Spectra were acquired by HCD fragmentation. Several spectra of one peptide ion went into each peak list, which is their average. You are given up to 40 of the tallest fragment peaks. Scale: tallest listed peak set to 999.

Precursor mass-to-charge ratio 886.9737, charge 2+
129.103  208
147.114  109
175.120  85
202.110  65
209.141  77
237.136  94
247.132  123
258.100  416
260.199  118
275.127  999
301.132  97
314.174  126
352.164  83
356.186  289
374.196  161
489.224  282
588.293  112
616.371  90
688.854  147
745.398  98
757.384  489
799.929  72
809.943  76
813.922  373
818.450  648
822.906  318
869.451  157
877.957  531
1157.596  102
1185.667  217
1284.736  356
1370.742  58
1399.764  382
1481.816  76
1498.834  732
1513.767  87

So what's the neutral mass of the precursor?
The neutral mass is 1771.933 Da, from (m/z − 1.00728) × 2.

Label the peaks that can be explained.
| m/z | ion |
|---|---|
| 147.114 | y1+ +K |
| 260.199 | y2+ +I |
| 616.371 | y5+ +NLE |
| 1185.667 | y10+ |
| 1284.736 | y11+ +V |
| 1399.764 | y12+ +D |
| 1498.834 | y13+ +V |
| 818.450 | y14++ +H |
| 275.127 | b2+ +HH |
| 374.196 | b3+ +V |
| 489.224 | b4+ +D |
| 588.293 | b5+ +V |
| 1157.596 | b10+ |
| 1513.767 | b13+ +NLE |
| 757.384 | b13++ |
| 813.922 | b14++ +I |
| 129.103 | y1-H2O+ |
| 1481.816 | y13-NH3+ |
| 809.943 | y14-NH3++ |
| 356.186 | b3-H2O+ |
| 247.132 | a2+ |
| 209.141 | internal HV-CO |
| 237.136 | internal HV |
| 314.174 | internal VDV |
| 352.164 | internal HVD |

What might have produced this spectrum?
HHVDVGQIRDNLEIK
How sure: near certain